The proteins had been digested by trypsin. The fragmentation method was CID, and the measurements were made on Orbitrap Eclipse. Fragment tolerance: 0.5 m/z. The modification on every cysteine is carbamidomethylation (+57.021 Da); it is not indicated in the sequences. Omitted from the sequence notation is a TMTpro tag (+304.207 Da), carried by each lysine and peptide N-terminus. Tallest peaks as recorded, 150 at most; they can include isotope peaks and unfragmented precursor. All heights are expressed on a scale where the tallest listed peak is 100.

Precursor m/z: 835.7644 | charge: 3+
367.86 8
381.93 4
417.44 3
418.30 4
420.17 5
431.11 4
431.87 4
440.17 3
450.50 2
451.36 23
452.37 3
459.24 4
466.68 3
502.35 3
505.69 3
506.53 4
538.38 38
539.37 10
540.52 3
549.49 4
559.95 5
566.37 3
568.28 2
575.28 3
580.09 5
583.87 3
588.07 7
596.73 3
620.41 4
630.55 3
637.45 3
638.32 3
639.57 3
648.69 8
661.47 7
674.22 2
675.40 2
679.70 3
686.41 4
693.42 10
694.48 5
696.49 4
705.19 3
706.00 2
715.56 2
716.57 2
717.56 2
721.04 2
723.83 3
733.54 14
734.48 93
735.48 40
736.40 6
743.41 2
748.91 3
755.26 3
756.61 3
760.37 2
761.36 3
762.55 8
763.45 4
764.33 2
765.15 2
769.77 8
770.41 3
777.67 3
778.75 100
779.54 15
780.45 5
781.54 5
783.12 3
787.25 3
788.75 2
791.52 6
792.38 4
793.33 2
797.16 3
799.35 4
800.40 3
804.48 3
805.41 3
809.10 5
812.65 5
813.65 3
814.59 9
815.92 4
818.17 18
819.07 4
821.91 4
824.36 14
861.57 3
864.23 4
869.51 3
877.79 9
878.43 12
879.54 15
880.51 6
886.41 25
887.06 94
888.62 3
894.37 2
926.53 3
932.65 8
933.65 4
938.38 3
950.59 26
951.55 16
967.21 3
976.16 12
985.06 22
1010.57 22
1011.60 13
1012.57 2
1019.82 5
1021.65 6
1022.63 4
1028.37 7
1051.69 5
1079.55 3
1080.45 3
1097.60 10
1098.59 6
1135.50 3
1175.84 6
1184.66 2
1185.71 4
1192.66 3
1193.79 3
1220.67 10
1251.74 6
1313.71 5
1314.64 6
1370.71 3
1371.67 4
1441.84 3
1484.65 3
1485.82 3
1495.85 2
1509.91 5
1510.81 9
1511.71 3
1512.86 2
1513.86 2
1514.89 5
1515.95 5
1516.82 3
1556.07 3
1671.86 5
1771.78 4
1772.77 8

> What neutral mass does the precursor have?
By the relation M = (m/z − 1.00728) × 3, M is 2504.271 Da.

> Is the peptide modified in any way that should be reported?
The answer is no.

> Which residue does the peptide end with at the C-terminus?
K (lysine).

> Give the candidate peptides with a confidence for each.
GSMISVMSSEGNADTPVSK (99%)

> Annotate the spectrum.
367.86 y4++
451.36 y1
452.37 y1 iso1
538.38 y2
539.37 y2 iso1
637.45 y3
675.40 b4-H2O
693.42 b4
694.48 b4 iso1
734.48 y4
735.48 y4 iso1
778.75 b13++
879.54 b6
880.51 b6 iso1
886.41 b15++
950.59 y6
951.55 y6 iso1
1010.57 b7
1011.60 b7 iso1
1021.65 y7
1022.63 y7 iso1
1079.55 b8-H2O
1097.60 b8
1098.59 b8 iso1
1184.66 b9
1192.66 y9
1313.71 b10
1370.71 b11
1484.65 b12
1485.82 b12 iso1
1495.85 y12
1771.78 b15

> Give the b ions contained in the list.
b4, b6, b7, b8, b9, b10, b11, b12, b13 and b15.